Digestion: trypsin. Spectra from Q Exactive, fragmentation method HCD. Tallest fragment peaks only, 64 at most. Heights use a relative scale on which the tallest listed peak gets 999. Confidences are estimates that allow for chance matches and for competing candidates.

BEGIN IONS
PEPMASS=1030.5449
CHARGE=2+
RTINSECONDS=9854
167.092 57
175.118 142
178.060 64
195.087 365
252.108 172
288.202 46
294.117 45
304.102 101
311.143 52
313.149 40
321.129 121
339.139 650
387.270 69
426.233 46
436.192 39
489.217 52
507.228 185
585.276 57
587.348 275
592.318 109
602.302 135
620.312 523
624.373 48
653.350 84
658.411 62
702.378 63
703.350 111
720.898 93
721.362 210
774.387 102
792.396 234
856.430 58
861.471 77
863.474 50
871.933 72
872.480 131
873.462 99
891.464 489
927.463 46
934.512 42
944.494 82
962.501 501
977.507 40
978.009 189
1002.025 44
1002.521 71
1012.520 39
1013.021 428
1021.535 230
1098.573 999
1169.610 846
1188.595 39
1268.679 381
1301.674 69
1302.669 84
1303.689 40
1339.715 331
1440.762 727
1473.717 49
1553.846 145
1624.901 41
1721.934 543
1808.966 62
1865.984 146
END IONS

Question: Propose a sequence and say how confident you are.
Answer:
1. GHGSPAITAVAPEGLDAEVLR (prob. 99%)

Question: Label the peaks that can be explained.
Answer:
- 1098.573: y10
- 1169.610: y11
- 1440.762: y14
- 339.139: b4
- 1721.934: y17
- 620.312: b7
- 962.501: b11
- 891.464: b10
- 1268.679: y12
- 195.087: b2
- 1339.715: y13
- 587.348: y5
- 792.396: b9
- 1021.535: p-H2O++
- 721.362: b8
- 507.228: b6
- 252.108: b3
- 1865.984: y19
- 1553.846: y15
- 175.118: y1
- 602.302: b7-H2O
- 872.480: y8
- 321.129: b4-H2O
- 703.350: b8-H2O
- 592.318: a7
- 774.387: b9-H2O
- 944.494: b11-H2O
- 861.471: y17++
- 1002.521: y20++ iso1
- 387.270: y3
- 702.378: y6
- 1808.966: y18
- 167.092: a2
- 311.143: a4
- 489.217: b6-H2O
- 863.474: a10
- 1473.717: b16
- 288.202: y2
- 1002.025: y20++
- 934.512: a11
- 313.149: int. GSPA
- 1188.595: b13
- 436.192: b5